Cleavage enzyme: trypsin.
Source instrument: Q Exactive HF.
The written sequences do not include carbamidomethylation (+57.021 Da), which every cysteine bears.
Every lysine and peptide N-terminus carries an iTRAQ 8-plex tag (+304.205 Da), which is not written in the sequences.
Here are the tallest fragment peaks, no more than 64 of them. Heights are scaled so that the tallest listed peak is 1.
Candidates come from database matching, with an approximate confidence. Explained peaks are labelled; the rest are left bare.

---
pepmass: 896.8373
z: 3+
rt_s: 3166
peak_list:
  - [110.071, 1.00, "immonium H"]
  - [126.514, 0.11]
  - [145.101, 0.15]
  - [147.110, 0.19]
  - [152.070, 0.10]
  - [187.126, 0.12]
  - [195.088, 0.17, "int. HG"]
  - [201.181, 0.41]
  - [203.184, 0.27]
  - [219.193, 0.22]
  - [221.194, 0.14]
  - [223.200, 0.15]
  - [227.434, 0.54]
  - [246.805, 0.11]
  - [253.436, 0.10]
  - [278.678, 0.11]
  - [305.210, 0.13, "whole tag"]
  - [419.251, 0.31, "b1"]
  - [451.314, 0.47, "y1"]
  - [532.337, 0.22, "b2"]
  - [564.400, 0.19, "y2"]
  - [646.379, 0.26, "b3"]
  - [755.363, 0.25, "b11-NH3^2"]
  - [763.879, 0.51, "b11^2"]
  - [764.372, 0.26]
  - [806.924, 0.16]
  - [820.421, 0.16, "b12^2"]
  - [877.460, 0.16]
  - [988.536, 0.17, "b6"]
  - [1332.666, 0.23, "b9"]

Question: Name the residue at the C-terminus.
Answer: Lysine, written K.

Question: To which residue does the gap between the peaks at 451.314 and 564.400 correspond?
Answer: A difference of 113.086 is observed; it matches leucine or isoleucine (L/I), residue mass 113.084.

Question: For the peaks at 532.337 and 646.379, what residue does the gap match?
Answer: The residue matching the gap of 114.042 is asparagine (N), residue mass 114.043.

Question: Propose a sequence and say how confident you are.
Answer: NLNLNDESQHGLLMQLLK - 99%

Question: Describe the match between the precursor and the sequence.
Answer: That is an error of +0.4 ppm, since the calculated m/z is 896.8369.

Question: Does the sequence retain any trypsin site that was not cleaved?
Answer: None present.

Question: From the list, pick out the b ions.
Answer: b1, b2, b3, b6, b9, b11 and b12.